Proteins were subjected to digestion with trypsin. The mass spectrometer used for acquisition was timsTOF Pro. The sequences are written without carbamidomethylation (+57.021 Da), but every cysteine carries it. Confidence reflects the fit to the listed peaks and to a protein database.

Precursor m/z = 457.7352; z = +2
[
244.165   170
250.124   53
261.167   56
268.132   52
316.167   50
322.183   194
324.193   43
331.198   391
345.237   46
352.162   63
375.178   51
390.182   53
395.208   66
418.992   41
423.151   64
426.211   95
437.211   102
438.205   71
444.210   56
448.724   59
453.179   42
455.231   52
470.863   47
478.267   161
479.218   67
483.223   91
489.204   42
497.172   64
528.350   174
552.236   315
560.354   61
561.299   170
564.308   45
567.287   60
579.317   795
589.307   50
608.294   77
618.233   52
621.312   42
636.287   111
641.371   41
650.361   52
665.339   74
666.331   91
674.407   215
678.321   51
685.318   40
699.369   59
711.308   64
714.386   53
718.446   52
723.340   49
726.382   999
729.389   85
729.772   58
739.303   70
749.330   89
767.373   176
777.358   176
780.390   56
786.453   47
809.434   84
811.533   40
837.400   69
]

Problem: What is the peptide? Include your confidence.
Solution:
1. STFTFSPK, 0.99

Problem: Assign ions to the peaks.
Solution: 244.17 [y2], 331.20 [y3], 437.21 [b4], 448.72 [prec-H2O++], 478.27 [y4], 483.22 [internal FTFS], 561.30 [y5-H2O], 579.32 [y5], 726.38 [y6], 809.43 [y7-H2O]

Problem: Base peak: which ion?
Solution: The m/z 726.382 peak is y6, meaning the last 6 residues (FTFSPK), charge 1+.

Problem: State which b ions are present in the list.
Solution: b4.